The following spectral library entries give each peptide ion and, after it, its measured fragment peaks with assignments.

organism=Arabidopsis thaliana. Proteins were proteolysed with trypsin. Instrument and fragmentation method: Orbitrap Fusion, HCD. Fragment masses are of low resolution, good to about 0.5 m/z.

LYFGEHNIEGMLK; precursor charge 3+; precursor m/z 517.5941
215.2,12 249.2,100(a2) 250.1,18 260.2,18(y2) 277.1,15(b2)
365.1,14(b6-H2O++) 391.2,10(y3) 448.1,17(y4) 448.8,18 471.4,71(y8++)
476.1,17 499.3,12 526.9,14(y9-H2O++) 547.0,15 551.4,12
557.1,10 564.2,32(y10++) 577.2,29(y5) 579.4,11 585.3,12
637.8,85(y11++) 638.5,39 682.1,14 690.2,10(y6) 698.3,9
704.6,10 719.2,18(y12++) 719.9,40 804.5,21 827.4,16
828.1,10 861.3,13(b7) 868.4,9 885.4,13 938.2,11
941.4,17(y8) 983.6,10 1015.5,33 1016.4,22 1128.4,10
How sure: confident, 99%